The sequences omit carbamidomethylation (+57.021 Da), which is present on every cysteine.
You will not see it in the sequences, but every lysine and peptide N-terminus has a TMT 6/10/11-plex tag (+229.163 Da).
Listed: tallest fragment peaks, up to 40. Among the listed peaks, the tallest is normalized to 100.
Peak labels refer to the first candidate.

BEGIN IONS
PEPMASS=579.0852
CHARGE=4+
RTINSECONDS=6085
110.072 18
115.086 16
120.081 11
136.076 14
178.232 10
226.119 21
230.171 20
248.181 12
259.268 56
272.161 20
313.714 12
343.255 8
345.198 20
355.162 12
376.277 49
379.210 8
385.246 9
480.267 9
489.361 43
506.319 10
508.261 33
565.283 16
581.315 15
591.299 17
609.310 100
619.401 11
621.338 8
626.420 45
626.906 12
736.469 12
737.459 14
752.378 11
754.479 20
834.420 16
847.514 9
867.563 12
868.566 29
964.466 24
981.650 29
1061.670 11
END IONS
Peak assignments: y1 +K = 376.277, y2 +L = 489.361, y3 +H = 626.420, y3++ = 313.714, y4 +Q = 754.479, y5 +L = 867.563, b1 +D = 345.198, b2 +Y = 508.261, b3 +T = 609.310, b5 +PQ = 834.420, y4-H2O = 736.469, y4-NH3 = 737.459, b3-H2O = 591.299, a2 = 480.267, a3 = 581.315, int(PQ) = 226.119, int(SAI) = 272.161, int(PQE) = 355.162, int(LQH) = 379.210, int(SAII) = 385.246, imm(H) = 110.072, imm(Y) = 136.076, whole tag = 230.171
Ranked matches:
  DYTPQEVSAIILQHLK [0.99]
Mods: only the fixed ones
Chemical formula: C100[13C]8H175N23[15N]2O30
Matched intensity: 66%
Cleavages seen: 9 of 15
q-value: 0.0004

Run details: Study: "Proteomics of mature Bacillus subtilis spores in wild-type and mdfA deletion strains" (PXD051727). Derived from Bacillus subtilis PY79. Conditions of this sample: strain: PY79; material: mature spores; extract: high pH reversed-phase peptide fraction; fraction: 7. The protease here was trypsin. Spectrometer: Orbitrap Fusion.